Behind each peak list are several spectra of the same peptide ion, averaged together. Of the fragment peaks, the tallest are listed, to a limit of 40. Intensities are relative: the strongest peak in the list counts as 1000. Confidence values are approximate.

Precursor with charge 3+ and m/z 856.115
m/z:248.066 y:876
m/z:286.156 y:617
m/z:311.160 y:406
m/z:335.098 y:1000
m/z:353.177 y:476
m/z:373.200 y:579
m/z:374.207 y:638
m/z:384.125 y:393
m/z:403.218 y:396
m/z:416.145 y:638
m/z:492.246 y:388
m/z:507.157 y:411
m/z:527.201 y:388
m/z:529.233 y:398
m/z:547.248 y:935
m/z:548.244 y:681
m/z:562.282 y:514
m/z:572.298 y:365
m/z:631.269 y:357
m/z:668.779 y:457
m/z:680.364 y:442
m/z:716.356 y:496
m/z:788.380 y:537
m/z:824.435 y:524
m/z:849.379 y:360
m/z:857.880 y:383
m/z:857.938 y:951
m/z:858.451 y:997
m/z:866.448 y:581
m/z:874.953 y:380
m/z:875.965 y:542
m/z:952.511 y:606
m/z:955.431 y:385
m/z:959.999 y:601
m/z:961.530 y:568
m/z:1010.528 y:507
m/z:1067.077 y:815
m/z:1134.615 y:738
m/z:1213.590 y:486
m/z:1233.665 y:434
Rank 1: C(+57.02)SSVITAVTAQNTVGVQGIHAVPEK
Reliability: strong
Modified residues: carbamidomethylation on C1 | Chemical formula: C109H184N32O37S | Calculated mass: 2565.3221 Da | Matched intensity: 43% | Order not fixed by the main ion series: C1-S2, A7-V8, A10-T13, G15-I19, H20-V22, P23-K25
Identified fragments: 335.098 b3; 547.248 b5; 248.066 b2; 1067.077 y21++; 1134.615 y11; 548.244 b5 13C; 959.999 y19++; 866.448 y17-NH3++; 373.200 y3; 824.435 y16++; 1010.528 y20++; 680.364 y6; 1233.665 y12; 529.233 b5-H2O; 874.953 y17++

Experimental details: The sample was prepared from Zea mays. Precursor fragmentation: CID.